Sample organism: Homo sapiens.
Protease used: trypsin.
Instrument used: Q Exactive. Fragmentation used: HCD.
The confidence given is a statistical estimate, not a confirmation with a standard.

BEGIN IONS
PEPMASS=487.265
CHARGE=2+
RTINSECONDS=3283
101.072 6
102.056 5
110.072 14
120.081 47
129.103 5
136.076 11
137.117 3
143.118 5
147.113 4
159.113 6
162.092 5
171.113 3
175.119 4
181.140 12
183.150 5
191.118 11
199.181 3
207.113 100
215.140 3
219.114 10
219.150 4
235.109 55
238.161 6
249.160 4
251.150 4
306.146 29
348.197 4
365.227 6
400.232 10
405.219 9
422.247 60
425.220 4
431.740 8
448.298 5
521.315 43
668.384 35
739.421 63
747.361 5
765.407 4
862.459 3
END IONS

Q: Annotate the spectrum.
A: 181.140 -> y1, 365.227 -> y3, 422.247 -> y4, 521.315 -> y5, 668.384 -> y6, 739.421 -> y7, 235.109 -> b2, 306.146 -> b3, 348.197 -> y3-NH3, 405.219 -> y4-NH3, 207.113 -> a2, 191.118 -> internal FA-CO, 219.114 -> internal FA, 120.081 -> F immonium

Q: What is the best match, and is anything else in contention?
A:
1) SFAFVGPSR[Label:13C(6)] [99%]

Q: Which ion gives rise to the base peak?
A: For m/z 207.113, the assignment is a2: the first 2 residues (SF), charge 1+, minus CO.

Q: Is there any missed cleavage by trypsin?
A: No.

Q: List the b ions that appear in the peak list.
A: b2 and b3.

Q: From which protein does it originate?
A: NADH dehydrogenase [ubiquinone] 1 alpha subcomplex subunit 9, mitochondrial (NDUFA9, Q16795), residues 262 to 270.